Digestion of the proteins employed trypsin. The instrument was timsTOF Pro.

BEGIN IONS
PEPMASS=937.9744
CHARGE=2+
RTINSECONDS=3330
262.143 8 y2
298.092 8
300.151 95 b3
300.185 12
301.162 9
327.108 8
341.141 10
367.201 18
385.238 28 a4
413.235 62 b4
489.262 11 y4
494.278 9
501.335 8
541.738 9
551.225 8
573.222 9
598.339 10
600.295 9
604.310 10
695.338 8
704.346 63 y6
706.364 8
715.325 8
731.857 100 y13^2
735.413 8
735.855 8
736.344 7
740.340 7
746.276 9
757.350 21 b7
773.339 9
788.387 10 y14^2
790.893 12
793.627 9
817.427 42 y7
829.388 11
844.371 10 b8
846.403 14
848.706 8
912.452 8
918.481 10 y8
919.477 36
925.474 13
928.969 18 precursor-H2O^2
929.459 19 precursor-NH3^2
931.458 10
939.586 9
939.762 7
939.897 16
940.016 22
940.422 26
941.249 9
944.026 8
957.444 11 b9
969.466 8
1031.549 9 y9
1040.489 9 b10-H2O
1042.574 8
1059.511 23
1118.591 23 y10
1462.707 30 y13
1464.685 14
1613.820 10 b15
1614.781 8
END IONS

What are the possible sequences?
ALDLPSC[+57.0215]SLTLTNNLDK 0.99

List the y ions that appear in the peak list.
y2, y4, y6, y7, y8, y9, y10, y13 and y14.